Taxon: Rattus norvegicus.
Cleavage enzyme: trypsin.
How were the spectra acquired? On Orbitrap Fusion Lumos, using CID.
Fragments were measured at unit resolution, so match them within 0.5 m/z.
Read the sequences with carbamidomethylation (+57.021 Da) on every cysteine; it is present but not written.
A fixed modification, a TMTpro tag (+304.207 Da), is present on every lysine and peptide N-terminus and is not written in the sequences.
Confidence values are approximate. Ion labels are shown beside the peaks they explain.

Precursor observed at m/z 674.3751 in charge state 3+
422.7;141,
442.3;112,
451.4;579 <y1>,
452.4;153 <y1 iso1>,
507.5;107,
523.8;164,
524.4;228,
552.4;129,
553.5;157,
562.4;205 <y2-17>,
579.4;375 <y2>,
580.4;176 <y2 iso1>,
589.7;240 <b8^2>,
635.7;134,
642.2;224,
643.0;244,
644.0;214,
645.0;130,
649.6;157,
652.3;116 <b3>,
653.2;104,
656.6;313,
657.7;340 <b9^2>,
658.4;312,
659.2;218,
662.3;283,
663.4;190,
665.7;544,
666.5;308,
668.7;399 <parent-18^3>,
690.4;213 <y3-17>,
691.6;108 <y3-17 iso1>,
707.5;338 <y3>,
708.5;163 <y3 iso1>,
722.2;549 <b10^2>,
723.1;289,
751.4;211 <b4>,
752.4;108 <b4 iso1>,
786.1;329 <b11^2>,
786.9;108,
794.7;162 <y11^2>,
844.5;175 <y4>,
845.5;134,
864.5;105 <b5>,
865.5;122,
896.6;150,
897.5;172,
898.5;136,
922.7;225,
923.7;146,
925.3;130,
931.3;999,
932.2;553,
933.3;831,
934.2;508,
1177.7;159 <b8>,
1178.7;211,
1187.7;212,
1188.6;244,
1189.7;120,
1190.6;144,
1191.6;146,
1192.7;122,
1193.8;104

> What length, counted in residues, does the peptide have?
A total of 12 residues.

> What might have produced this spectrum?
EMSVLQNAHQQK (0.99)

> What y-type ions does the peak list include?
y1, y2, y3, y4 and y11.